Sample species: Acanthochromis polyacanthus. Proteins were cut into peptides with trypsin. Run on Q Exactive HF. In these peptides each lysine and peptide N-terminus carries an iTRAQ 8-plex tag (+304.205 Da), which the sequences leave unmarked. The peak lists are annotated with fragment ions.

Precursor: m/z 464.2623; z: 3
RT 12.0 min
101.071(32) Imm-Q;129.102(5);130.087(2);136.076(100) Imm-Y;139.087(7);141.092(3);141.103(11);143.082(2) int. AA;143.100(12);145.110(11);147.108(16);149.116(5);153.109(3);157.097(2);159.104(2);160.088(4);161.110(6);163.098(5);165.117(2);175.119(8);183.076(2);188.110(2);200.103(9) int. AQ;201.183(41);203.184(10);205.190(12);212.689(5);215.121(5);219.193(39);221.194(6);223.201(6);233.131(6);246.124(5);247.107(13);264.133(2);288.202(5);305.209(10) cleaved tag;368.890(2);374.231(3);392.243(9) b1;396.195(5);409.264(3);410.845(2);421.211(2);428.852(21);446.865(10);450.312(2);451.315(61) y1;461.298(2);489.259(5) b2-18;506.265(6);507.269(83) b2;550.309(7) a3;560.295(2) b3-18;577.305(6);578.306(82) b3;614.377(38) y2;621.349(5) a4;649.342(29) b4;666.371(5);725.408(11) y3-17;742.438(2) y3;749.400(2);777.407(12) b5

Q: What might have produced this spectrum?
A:
* SDAAQYK 0.99

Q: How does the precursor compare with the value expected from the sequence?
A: The calculated m/z is 464.2644, so the error is -4.5 ppm.

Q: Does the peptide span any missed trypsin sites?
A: None were missed.

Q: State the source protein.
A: Sodium/potassium-transporting ATPase subunit beta (A0A3Q1F2J2), residues 96 to 102.